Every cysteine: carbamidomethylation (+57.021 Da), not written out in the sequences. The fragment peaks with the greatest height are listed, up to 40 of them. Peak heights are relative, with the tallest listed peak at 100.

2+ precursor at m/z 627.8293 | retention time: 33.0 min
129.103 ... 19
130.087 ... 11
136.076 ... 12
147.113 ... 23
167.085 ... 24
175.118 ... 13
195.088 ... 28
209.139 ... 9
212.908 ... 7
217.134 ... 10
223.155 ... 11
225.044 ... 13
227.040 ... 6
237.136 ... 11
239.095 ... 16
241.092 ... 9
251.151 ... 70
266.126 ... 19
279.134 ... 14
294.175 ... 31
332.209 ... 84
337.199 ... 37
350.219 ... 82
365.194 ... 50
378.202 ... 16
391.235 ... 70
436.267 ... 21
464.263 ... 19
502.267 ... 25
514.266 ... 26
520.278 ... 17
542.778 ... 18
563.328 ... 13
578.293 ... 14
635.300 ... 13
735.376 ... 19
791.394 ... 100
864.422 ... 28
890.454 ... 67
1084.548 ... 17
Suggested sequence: VAGHVGVDEPFK
Assignment confidence: almost certain
Close rivals: -
Modifications: none | Precursor mass error: +2.9 ppm | Explained intensity: 61% | Protein match: Leucine--tRNA ligase (leuS, Q57B80) | Position in protein: 565-576 | Organism: Brucella abortus
Identified fragments: 129.103 [y1-18]; 130.087 [y1-17]; 147.113 [y1]; 195.088 [int(GH)]; 209.139 [int(HV-28)]; 237.136 [int(HV)]; 266.126 [int(AGH)]; 337.199 [a4]; 365.194 [b4]; 391.235 [y3]; 436.267 [a5]; 464.263 [b5]; 502.267 [y4-18]; 514.266 [y9^2]; 520.278 [y4]; 542.778 [y10^2]; 578.293 [y11^2]; 635.300 [y5]; 735.376 [b8]; 791.394 [y7]; 864.422 [b9]; 890.454 [y8]; 1084.548 [y10]

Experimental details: The origin of the sample is Brucella abortus. Sample details: strain: 104-M; material: cells. Cleavage enzyme: trypsin. The measurements were made on Q Exactive.